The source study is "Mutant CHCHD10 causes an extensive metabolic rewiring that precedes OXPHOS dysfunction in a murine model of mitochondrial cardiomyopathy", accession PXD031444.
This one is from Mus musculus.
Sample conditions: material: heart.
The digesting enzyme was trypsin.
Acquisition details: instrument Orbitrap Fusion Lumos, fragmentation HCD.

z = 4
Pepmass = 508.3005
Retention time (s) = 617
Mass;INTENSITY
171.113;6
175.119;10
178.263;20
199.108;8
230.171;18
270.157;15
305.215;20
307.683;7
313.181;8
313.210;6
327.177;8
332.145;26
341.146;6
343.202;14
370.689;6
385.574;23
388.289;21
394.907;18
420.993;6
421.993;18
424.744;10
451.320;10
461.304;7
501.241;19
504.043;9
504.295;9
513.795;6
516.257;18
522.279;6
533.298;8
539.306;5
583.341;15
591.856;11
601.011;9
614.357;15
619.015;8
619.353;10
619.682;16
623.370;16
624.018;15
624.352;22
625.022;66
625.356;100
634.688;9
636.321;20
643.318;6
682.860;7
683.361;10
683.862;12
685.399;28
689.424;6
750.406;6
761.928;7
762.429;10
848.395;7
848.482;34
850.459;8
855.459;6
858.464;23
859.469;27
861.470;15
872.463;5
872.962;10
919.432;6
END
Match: RRPENPK(tmtpro)PQDGK(tmtpro), probability 99%
PTMs: a TMTpro tag on K7 and a TMTpro tag on K12; Molecular formula: C75[13C]14H150N24[15N]4O25; Error: +2.5 ppm; Share of listed intensity explained: 26%; Protein match: Y-box-binding protein 1 (Ybx1, P62960); Organism: Mus musculus; Observed mass: 2029.173 Da; Stretches of unproven order: P3-E4, P8-Q9
Peak assignments:
270.157: b4++
305.215: tag ion
313.210: b2+
327.177: b5++
341.146: internal PEN
394.907: b7+++
424.744: y5++
451.320: y1+
504.043: prec-NH3++++
504.295: prec-NH3++++ isotope
522.279: b4-NH3+
539.306: b4+
583.341: b7-NH3++
591.856: b7++
623.370: y3+
636.321: b5-NH3+
689.424: y7++
750.406: b6+
761.928: b10++
762.429: b10++ isotope
848.482: y5+